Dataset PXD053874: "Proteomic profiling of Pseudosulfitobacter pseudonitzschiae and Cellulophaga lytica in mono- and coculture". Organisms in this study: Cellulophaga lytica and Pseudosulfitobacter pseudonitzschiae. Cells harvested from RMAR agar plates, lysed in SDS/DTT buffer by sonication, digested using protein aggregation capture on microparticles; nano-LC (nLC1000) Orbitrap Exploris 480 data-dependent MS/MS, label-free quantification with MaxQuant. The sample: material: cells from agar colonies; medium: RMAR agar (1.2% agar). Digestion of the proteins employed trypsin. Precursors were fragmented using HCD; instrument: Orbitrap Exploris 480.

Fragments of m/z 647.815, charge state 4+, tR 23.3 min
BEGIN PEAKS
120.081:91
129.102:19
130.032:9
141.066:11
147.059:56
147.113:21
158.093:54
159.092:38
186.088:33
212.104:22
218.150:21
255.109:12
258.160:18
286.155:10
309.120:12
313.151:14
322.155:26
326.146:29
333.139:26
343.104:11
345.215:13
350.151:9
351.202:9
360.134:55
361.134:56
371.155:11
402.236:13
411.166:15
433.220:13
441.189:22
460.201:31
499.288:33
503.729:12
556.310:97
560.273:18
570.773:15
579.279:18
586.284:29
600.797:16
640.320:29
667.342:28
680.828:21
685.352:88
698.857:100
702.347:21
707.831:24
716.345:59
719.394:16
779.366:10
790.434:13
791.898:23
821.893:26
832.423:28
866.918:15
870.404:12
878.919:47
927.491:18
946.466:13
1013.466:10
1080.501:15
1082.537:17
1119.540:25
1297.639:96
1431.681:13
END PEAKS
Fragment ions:
mz,ion
120.081,immonium F
129.102,y1-H2O
147.113,y1
159.092,immonium W
212.104,int PN
313.151,int PSGA
322.155,a2
326.146,int PNN
345.215,y3
350.151,b2
402.236,y4
499.288,y5
503.729,b7²⁺
556.310,y6
560.273,b8²⁺
570.773,y11-NH3²⁺
579.279,y11²⁺
586.284,b15³⁺
667.342,y7-H2O
680.828,b11²⁺
685.352,y7
707.831,b12-NH3²⁺
716.345,b12²⁺
791.898,y16²⁺
821.893,b14²⁺
832.423,y8
870.404,b15-NH3²⁺
878.919,b15²⁺
946.466,y9
1119.540,b8
1431.681,b12
Best match: WYNKYHNLPSGAPNNFEGPGPTK [0.99]
Calculated monoisotopic mass: 2587.2244 Da
Intensity explained: 52%
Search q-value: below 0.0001
Source protein: Beta-agarase (Celly_2860, F0RBM7)
Residues the ladder does not order: W1-Y2, N3-N7, P9-G11, P13-N14, P21-T22